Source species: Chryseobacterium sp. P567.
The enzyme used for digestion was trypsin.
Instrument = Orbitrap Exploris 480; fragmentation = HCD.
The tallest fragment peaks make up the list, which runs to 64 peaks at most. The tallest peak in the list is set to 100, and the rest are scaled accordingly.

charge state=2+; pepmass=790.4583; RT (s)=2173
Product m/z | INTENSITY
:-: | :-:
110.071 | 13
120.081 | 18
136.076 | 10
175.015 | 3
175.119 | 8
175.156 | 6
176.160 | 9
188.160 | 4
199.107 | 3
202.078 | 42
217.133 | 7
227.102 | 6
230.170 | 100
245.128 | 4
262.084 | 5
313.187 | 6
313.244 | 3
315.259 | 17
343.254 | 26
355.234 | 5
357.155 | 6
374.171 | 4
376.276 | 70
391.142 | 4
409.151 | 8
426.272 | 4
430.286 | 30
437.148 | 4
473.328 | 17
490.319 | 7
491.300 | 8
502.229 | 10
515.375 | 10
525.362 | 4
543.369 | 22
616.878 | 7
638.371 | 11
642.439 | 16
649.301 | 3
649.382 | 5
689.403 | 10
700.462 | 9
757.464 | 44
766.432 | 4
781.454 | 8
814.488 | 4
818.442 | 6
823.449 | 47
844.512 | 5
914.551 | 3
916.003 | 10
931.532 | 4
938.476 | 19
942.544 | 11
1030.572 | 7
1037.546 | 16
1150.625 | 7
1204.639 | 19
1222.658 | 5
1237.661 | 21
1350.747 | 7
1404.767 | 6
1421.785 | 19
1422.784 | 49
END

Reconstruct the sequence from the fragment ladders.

The 2+ precursor ion, m/z 790.4583, has neutral mass 1578.902 Da.

y series, reading in from the C-terminus, initial value water plus a proton (19.018):
y1 376.276: +357.258 = K(+229.16)
y2 491.300: +115.024 = D
y3 638.371: +147.071 = F
y4 766.432: +128.061 = Q
y5 823.449: +57.017 = G
y6 938.476: +115.027 = D
y7 1037.546: +99.070 = V
y8 1150.625: +113.079 = L/I
y9 1237.661: +87.036 = S
MH+ minus the last y ion: 342.25 = L/I with the terminal +229.16

The b series is read from the N-terminus and starts from a proton (1.007):
b1 343.254: +342.247 = L/I with the terminal +229.16
b2 430.286: +87.032 = S
b3 543.369: +113.083 = L/I
b4 642.439: +99.070 = V
b5 757.464: +115.025 = D
b6 814.488: +57.024 = G
b7 942.544: +128.056 = Q
b9 1204.639: +262.095 = a gap consistent with D + F, or M + M
Spacing between the final b ion and MH+ minus water: 357.26 = K(+229.16)

The spectrum is assigned to [TMT6plex]-LSIVDGQFDK[TMT6plex], calculated mass 1578.902 Da. The mass differences alone cannot distinguish L from I.

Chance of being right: 99%
Matched peaks: 376.28: y1 | 491.30: y2 | 638.37: y3 | 766.43: y4 | 823.45: y5 | 938.48: y6 | 1037.55: y7 | 1150.63: y8 | 1237.66: y9 | 343.25: b1 | 430.29: b2 | 543.37: b3 | 642.44: b4 | 757.46: b5 | 814.49: b6 | 942.54: b7 | 1204.64: b9 | 525.36: b3-H2O | 315.26: a1 | 515.38: a3 | 914.55: a7 | 781.45: prec-H2O++ | 120.08: immonium F | 230.17: whole tag